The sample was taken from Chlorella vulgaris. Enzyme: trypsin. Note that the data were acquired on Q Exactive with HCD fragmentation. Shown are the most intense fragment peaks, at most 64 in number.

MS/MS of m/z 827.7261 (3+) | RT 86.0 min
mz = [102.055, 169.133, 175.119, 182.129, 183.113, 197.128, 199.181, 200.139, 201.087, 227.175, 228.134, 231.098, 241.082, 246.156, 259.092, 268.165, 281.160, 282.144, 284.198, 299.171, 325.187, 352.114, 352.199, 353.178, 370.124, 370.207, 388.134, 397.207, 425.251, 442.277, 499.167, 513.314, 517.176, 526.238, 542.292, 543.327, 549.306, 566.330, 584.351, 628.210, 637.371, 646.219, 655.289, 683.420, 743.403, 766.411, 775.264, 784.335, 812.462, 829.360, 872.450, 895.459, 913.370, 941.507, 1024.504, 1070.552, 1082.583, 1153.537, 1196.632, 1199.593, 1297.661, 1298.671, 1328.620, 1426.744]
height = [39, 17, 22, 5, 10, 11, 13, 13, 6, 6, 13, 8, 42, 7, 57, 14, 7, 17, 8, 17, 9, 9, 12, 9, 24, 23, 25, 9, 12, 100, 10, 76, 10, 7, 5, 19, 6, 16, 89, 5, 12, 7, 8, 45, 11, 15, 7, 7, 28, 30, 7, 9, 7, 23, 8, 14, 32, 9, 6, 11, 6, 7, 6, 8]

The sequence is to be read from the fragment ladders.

The precursor ion (m/z 827.7261, charge 3+) has a neutral mass of 2480.156 Da.

y fragments, read from the C-terminus, starting with one water and one proton (19.018):
y1 175.119: +156.101 = R
y2 246.156: +71.037 = A
y4 442.277: +196.121 = tentatively P + V, order unknown
y5 513.314: +71.037 = A
y6 584.351: +71.037 = A
y7 683.420: +99.069 = V
y8 812.462: +129.042 = E
y9 941.507: +129.045 = E
y10 1070.552: +129.045 = E
y11 1199.593: +129.041 = E
y12 1328.620: +129.027 = E
The gap from the last y ion to the whole peptide (MH+) is 1152.54, which corresponds to an unassigned stretch

From the N-terminus, the b series, with one proton (1.007) as its origin:
b2 228.134: +227.127 = tentatively A + R, or L/I + N, or Q + V, order unknown
b3 299.171: +71.037 = A
b4 370.207: +71.036 = A
b6 566.330: +196.123 = tentatively P + V, order unknown
b7 637.371: +71.041 = A
b8 766.411: +129.040 = E
b9 895.459: +129.048 = E
b10 1024.504: +129.045 = E
b11 1153.537: +129.033 = E

From these steps alone: {227.127}AA{196.123}AEEEEEEEEEVAA{196.121}AR.

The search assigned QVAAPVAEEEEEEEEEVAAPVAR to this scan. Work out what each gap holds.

Gap 227.127 -> QV (227.127)
Gap 196.123 -> PV (196.121)
Gap 196.121 -> PV (196.121)
Its calculated mass is 2480.155 Da, and the precursor gives 2480.156.

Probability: 0.99
Peak labels: 175.119 = y1+, 246.156 = y2+, 442.277 = y4+, 513.314 = y5+, 584.351 = y6+, 683.420 = y7+, 812.462 = y8+, 941.507 = y9+, 1070.552 = y10+, 1199.593 = y11+, 1328.620 = y12+, 228.134 = b2+, 299.171 = b3+, 370.207 = b4+, 566.330 = b6+, 637.371 = b7+, 766.411 = b8+, 895.459 = b9+, 1024.504 = b10+, 1153.537 = b11+, 425.251 = y4-NH3+, 281.160 = b3-H2O+, 282.144 = b3-NH3+, 352.199 = b4-H2O+, 353.178 = b4-NH3+, 549.306 = b6-NH3+, 200.139 = a2+, 169.133 = PV-CO internal, 197.128 = PV internal, 201.087 = AE internal, 231.098 = EE-CO internal, 241.082 = EE-H2O internal, 259.092 = EE internal, 268.165 = APV internal, 370.124 = EEE-H2O internal, 388.134 = EEE internal, 397.207 = PVAE internal, 517.176 = EEEE internal, 655.289 = PVAEEE internal, 102.055 = imm(E)
Probable co-eluting peptide: LIGATNPLEAEPGTIR, charge 2, m/z 826.45; its peaks: 227.175 = b2+, 284.198 = b3+, 543.327 = y5+, 743.403 = y7+, 872.450 = y8+, 1082.583 = y10+, 1196.632 = y11+